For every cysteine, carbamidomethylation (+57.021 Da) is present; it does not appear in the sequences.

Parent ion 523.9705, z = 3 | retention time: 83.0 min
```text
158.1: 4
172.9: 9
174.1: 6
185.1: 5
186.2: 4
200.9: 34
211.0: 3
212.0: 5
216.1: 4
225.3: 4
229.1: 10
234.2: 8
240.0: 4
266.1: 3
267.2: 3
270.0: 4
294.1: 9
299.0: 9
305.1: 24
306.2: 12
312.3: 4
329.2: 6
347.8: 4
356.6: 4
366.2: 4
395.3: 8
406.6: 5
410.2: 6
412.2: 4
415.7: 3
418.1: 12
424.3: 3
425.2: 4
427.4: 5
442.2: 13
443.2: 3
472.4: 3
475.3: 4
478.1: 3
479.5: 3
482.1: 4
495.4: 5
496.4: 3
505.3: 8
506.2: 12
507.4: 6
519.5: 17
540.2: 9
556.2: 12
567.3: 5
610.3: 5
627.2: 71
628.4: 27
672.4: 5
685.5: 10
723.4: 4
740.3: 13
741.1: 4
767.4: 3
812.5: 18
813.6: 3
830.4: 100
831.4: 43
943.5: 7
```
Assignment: AEKINALET(-h2o)VTIASK
Match confidence: low
Other possibilities: AEKINALE(-h2o)TVTIASK (very low)
The peaks do not settle the modification site.
Neutral mass: 1568.890 Da
Interpreted peaks for the first candidate:
```text
158.1: 4 <none>
172.9: 9 <a2>
174.1: 6 <none>
185.1: 5 <none>
186.2: 4 <none>
200.9: 34 <b2>
211.0: 3 <none>
212.0: 5 <none>
216.1: 4 <y2-H2O>
225.3: 4 <none>
229.1: 10 <none>
234.2: 8 <y2>
240.0: 4 <none>
266.1: 3 <none>
267.2: 3 <none>
270.0: 4 <none>
294.1: 9 <none>
299.0: 9 <none>
305.1: 24 <y3>
306.2: 12 <none>
312.3: 4 <none>
329.2: 6 <b3>
347.8: 4 <none>
356.6: 4 <none>
366.2: 4 <none>
395.3: 8 <none>
406.6: 5 <none>
410.2: 6 <none>
412.2: 4 <none>
415.7: 3 <y8²⁺>
418.1: 12 <y4>
424.3: 3 <b4-H2O>
425.2: 4 <b4-NH3>
427.4: 5 <none>
442.2: 13 <b4>
443.2: 3 <b4 13C>
472.4: 3 <y9²⁺>
475.3: 4 <none>
478.1: 3 <none>
479.5: 3 <none>
482.1: 4 <none>
495.4: 5 <none>
496.4: 3 <none>
505.3: 8 <none>
506.2: 12 <none>
507.4: 6 <none>
519.5: 17 <y5>
540.2: 9 <none>
556.2: 12 <b5>
567.3: 5 <none>
610.3: 5 <b6-NH3>
627.2: 71 <b6>
628.4: 27 <b6 13C>
672.4: 5 <none>
685.5: 10 <y13²⁺>
723.4: 4 <none>
740.3: 13 <b7>
741.1: 4 <b7 13C>
767.4: 3 <none>
812.5: 18 <none>
813.6: 3 <none>
830.4: 100 <y8>
831.4: 43 <y8 13C>
943.5: 7 <y9>
```

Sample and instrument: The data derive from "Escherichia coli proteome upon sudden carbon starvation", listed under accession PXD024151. The sample analysed here came from Escherichia coli. Recorded for this sample: material: cells. The peptides result from digestion with trypsin. Note that the data were acquired on LTQ Orbitrap Elite with CID fragmentation. Fragments were measured at unit resolution, so match them within 0.5 m/z.